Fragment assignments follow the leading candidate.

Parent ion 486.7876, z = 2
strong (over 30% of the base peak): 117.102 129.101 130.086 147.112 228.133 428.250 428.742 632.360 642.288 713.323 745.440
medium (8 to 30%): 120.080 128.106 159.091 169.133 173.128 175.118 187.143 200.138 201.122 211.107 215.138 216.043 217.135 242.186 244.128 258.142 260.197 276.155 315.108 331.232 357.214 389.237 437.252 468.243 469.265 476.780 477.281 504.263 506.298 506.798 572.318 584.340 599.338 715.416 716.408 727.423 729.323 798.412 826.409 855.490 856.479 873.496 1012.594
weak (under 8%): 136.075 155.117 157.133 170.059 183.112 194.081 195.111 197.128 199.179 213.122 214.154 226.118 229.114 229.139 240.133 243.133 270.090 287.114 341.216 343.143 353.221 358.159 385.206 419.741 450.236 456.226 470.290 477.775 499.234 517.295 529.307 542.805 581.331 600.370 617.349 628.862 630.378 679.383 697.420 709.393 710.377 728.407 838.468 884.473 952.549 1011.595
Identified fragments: 147.112 -> y1, 276.155 -> y2, 389.237 -> y3, 504.263 -> y4, 632.360 -> y5, 745.440 -> y6, 873.496 -> y7, 437.252 -> y7²⁺, 228.133 -> b2, 341.216 -> b3, 584.340 -> b5, 697.420 -> b6, 129.101 -> y1-H2O, 130.086 -> y1-NH3, 258.142 -> y2-H2O, 727.423 -> y6-H2O, 728.407 -> y6-NH3, 855.490 -> y7-H2O, 856.479 -> y7-NH3, 428.250 -> y7-H2O²⁺, 428.742 -> y7-NH3²⁺, 211.107 -> b2-NH3, 200.138 -> a2, 215.138 -> internal LE-CO, 242.186 -> internal LK, 243.133 -> internal LE, 244.128 -> internal KD, 357.214 -> internal LKD, 358.159 -> internal DLE
Suggested sequence: VQLKDLEK
Conf.: very high
Runners-up: none found
Molecular formula: C43H77N11O14; Precursor error: -4.6 ppm; Intensity explained: 52%; Backbone bonds with an ion: 7 of 7; Protein match: Small ribosomal subunit protein uS8 (RPS15A, P62244); Peptide ends: one end was not made by the enzyme; Order not shown by the fragments: none

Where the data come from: Organism of origin: Homo sapiens. Sample conditions: strain: A549; material: cell lysate immunoprecipitate; extract: anti-FLAG immunoprecipitation. Digestion enzyme: trypsin. Data were collected with HCD fragmentation on Orbitrap Exploris 480.